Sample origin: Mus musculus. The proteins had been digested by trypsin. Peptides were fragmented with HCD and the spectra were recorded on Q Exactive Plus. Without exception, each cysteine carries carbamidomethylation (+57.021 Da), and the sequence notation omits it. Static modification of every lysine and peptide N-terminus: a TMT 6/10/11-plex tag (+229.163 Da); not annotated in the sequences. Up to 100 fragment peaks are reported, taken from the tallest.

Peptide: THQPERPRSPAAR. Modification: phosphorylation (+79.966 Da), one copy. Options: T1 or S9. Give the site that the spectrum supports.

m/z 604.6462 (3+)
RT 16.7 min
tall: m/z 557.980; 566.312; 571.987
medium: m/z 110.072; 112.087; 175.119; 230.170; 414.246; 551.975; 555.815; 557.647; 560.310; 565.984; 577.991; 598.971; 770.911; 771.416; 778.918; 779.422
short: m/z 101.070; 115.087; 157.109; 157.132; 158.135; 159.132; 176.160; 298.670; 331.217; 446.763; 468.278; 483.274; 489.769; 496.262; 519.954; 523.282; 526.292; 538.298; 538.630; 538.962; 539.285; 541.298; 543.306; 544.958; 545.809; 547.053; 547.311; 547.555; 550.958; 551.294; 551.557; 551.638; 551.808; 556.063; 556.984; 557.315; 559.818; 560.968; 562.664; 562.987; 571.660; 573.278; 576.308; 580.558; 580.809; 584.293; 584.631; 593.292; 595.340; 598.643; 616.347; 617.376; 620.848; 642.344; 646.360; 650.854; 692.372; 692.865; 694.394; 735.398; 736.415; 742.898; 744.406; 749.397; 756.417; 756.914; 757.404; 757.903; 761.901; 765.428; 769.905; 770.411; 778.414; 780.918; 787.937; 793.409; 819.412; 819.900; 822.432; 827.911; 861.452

S9 is the site: THQPERPRS(+79.97)PAAR. Agreement with b(2) at 468.278, b(6) 2+ at 489.769 and b(8) 2+ at 616.347 is found for S9 but not for T1.

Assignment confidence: 0.99
Peaks accounted for: 175.119 -> y(1) +R | 414.246 -> y(4) +PAA | 331.217 -> b(1) +T | 468.278 -> b(2) +H | 298.670 -> b(3) 2+ +Q | 822.432 -> b(5) +PE | 489.769 -> b(6) 2+ +R | 538.298 -> b(7) 2+ +P | 616.347 -> b(8) 2+ +R | 819.412 -> b(12) 2+ | 157.109 -> y(1)-H2O | 736.415 -> y(7)-H3PO4 | 446.763 -> y(8)-H3PO4 2+ | 559.818 -> y(10)-H3PO4 2+ | 692.372 -> y(12)-H3PO4 2+ | 650.854 -> b(9)-H3PO4 2+ | 571.987 -> precursor-H3PO4 3+ | 598.643 -> precursor-H2O 3+ | 598.971 -> precursor-NH3 3+ | 101.070 -> imm(Q) | 110.072 -> imm(H) | 112.087 -> imm(R-NH3) | 230.170 -> whole tag